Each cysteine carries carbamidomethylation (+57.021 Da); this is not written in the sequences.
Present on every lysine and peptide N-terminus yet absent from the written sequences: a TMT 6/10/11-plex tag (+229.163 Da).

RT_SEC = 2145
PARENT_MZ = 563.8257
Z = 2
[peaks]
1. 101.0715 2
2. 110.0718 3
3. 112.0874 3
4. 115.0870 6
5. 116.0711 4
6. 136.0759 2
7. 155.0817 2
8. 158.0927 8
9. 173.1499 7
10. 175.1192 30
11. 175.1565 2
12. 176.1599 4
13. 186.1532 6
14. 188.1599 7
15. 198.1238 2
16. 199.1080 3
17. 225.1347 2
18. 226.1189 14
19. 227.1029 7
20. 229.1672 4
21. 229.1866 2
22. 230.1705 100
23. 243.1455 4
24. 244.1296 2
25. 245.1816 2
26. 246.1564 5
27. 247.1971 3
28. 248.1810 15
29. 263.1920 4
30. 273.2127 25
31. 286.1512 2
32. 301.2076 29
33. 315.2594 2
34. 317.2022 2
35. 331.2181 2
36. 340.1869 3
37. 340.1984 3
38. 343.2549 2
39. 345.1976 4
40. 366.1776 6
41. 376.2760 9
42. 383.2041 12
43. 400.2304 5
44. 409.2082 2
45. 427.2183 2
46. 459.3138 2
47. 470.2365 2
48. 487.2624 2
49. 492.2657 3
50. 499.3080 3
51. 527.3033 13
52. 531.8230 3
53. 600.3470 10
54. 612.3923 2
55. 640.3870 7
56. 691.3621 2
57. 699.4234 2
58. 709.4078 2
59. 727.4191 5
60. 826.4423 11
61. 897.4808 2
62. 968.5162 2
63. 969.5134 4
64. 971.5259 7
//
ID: APELSPQR, near certain
Molecular formula: C46[13C]4H84N13[15N]O15
Calculated mass: 1125.6345 Da
Intensity explained: 63%
Bond coverage: 5 of 7
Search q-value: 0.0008
Residues whose order the peaks leave open: P2-E3, P6-Q7
Identified fragments: 175.1192 y1 +R, 400.2304 y3 +PQ, 487.2624 y4 +S, 600.3470 y5 +L, 826.4423 y7 +PE, 301.2076 b1 +A, 527.3033 b3 +PE, 640.3870 b4 +L, 727.4191 b5 +S, 158.0927 y1-NH3, 286.1512 y2-NH3, 383.2041 y3-NH3, 470.2365 y4-NH3, 709.4078 b5-H2O, 273.2127 a1, 499.3080 a3, 612.3923 a4, 699.4234 a5, 340.1869 int PEL, 427.2183 int PELS, 101.0715 Imm-Q, 112.0874 Imm-R-NH3, 230.1705 cleaved tag

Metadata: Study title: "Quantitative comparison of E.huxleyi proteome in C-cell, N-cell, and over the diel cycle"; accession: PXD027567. Sample species: Emiliania huxleyi. enzyme=trypsin. These are HCD spectra acquired on Q Exactive HF.